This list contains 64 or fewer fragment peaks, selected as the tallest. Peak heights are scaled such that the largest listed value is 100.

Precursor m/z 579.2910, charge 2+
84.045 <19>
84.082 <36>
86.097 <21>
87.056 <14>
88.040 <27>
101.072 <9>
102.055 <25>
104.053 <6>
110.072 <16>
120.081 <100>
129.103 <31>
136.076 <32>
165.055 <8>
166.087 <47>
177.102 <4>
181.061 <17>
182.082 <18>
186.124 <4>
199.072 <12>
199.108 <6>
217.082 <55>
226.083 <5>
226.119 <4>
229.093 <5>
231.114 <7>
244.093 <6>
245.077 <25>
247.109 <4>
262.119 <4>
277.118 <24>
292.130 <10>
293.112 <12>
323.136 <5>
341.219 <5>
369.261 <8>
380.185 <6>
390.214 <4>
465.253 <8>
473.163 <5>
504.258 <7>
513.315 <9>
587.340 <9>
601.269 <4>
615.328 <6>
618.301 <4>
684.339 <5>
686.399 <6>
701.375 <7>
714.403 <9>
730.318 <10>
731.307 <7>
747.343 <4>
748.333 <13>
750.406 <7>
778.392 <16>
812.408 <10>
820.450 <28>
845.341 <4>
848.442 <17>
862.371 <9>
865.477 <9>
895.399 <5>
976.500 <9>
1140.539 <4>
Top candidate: RLKDMGFQY
How sure: 0.90
Also possible: none
Modified residues: none
Formula: C52H80N14O14S
Precursor error: -2.1 ppm
Bonds covered: 4 of 8
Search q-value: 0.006
Source protein: ADP-ribosyl cyclase/cyclic ADP-ribose hydrolase 2 (BST1, Q10588)
Position in protein: 249-257
Residues whose order the peaks leave open: R1-D4, M5-G6
Ions assigned: y1 = 182.082 | b4 = 513.315 | b6 = 701.375 | b7 = 848.442 | b8 = 976.500 | y2-H2O = 292.130 | y2-NH3 = 293.112 | b6-NH3 = 684.339 | a7 = 820.450 | imm. Q-NH3 = 84.045 | imm. K-NH3 = 84.082 | imm. L/I = 86.097 | imm. D = 88.040 | imm. Q = 101.072 | imm. M = 104.053 | imm. F = 120.081 | imm. Y = 136.076

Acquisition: The sample was taken from Homo sapiens. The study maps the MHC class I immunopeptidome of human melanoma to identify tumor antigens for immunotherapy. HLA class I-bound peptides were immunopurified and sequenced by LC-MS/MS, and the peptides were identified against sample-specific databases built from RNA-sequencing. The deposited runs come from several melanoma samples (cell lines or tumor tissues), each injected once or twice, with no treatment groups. Conditions of this sample: extract: MHC class I immunoprecipitated peptides. No digest: the peptides were measured without adding a protease. Acquisition instrument: orbitrap.